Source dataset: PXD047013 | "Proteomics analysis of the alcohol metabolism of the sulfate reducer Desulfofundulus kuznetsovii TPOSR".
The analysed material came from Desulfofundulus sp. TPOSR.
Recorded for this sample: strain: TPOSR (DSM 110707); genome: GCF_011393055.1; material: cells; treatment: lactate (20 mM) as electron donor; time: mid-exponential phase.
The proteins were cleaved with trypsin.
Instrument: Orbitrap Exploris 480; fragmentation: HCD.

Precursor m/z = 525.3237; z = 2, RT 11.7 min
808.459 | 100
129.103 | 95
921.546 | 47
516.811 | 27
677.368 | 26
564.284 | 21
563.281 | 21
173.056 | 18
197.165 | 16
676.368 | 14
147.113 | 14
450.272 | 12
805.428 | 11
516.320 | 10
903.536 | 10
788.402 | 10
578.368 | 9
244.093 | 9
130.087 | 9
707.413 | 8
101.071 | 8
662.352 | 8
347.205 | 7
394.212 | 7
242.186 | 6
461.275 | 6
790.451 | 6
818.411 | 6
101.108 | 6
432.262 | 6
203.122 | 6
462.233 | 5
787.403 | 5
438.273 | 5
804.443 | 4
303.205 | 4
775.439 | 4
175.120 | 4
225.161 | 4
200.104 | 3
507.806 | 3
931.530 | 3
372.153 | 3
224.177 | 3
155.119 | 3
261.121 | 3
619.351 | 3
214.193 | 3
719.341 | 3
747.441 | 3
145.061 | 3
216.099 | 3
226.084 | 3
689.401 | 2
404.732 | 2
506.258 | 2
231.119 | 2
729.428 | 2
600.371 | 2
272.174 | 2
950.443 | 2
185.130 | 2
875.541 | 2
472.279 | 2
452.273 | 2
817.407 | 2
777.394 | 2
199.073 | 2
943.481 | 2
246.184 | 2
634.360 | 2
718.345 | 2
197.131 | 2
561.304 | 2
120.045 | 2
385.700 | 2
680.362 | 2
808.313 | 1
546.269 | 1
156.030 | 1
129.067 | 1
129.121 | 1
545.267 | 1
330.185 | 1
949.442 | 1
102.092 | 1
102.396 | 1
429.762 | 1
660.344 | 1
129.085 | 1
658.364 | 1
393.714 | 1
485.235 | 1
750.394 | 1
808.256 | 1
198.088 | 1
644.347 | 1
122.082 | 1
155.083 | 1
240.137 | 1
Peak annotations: 101.108 a1, 129.103 y1-H2O, 130.087 y1-NH3, 147.113 y1, 214.193 a2, 224.177 b2-H2O, 225.161 b2-NH3, 242.186 b2, 246.184 y2, 303.205 y3, 404.732 y7++, 432.262 y4-H2O, 450.272 y4, 452.273 b8++, 461.275 y8++, 462.233 EKFG internal, 472.279 b4, 516.320 parent-H2O++, 516.811 parent-NH3++, 578.368 y5, 600.371 b5, 689.401 y6-H2O, 707.413 y6, 729.428 b6-H2O, 747.441 b6, 790.451 y7-H2O, 808.459 y7, 875.541 a8, 903.536 b8, 921.546 y8
Rank 1: KITEKFGVK
Chance of being right: 0.99
Calculated monoisotopic mass: 1048.6281 Da; Precursor error: +4.5 ppm; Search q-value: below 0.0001; Order not fixed by the main ion series: none